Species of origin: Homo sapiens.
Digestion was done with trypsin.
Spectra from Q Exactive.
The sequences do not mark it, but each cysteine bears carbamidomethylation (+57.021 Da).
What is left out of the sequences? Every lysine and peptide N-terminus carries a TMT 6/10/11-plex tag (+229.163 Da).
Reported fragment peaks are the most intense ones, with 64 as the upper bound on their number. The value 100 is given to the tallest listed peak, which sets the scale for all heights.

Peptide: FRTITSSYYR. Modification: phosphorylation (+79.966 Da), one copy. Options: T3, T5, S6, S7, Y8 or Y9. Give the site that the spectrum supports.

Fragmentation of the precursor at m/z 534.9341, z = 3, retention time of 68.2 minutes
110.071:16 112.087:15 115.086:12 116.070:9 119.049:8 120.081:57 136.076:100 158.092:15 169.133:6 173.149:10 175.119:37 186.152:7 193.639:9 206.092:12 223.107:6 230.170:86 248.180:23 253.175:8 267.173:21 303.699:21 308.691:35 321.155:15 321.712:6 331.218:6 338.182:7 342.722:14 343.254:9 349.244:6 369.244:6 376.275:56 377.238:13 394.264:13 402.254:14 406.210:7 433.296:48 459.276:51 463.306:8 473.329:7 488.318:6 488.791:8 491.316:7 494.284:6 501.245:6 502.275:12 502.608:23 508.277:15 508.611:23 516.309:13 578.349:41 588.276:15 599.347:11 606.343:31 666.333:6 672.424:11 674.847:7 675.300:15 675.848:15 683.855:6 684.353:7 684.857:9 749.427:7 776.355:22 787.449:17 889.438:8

A modification at T3 accounts for y6 at 776.355 and y7 at 889.438, whereas one at T5 does not. The observation of y6 at 776.355 and y7 at 889.438 is consistent with T3 and inconsistent with S6. Supporting ion data: y4 at 588.276, y6 at 776.355 and y7 at 889.438. Fit: T3, not S7. The site turns out to be T3: FRT(+79.97)ITSSYYR.

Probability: 0.99
Marked peaks: 175.119 = y1, 338.182 = y2, 501.245 = y3, 588.276 = y4, 776.355 = y6, 889.438 = y7, 377.238 = b1, 267.173 = b2²⁺, 158.092 = y1-NH3, 321.155 = y2-NH3, 516.309 = b2-NH3, 308.691 = b3-H3PO4²⁺, 459.276 = b6-H3PO4²⁺, 349.244 = a1, 502.275 = p-H3PO4³⁺, 112.087 = R-NH3 immonium, 120.081 = F immonium, 136.076 = Y immonium, 230.170 = tag ion